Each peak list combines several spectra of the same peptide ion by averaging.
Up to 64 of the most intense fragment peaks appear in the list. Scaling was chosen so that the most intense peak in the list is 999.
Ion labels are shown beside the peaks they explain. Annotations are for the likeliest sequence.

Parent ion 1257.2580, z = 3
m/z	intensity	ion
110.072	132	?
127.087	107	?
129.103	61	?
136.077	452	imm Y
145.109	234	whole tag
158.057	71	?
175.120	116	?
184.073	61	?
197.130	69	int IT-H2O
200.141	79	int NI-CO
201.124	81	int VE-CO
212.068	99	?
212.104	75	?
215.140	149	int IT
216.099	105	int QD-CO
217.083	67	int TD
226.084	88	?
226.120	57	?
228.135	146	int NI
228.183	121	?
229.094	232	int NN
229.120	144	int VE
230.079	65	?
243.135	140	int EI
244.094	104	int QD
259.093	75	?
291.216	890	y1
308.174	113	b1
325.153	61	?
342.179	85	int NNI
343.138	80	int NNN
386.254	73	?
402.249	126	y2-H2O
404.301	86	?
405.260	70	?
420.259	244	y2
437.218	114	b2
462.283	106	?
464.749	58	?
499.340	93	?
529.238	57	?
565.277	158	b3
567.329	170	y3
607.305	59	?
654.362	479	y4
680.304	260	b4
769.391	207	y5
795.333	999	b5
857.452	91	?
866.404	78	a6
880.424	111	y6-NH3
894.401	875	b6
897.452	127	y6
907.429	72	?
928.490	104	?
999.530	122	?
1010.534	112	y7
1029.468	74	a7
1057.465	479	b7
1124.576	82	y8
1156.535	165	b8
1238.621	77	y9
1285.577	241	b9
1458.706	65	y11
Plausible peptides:
#1 (+144.10)-YEQDDVYVEIIENNNITDGYNNLQDSFEK(+144.10) [99%]
Share of listed intensity explained: 79% | Bonds covered: 19 of 28 | Residues the ladder does not order: I10-D18, G19-Y20

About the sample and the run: Taxon: Plasmodium falciparum. Fragmentation type: HCD.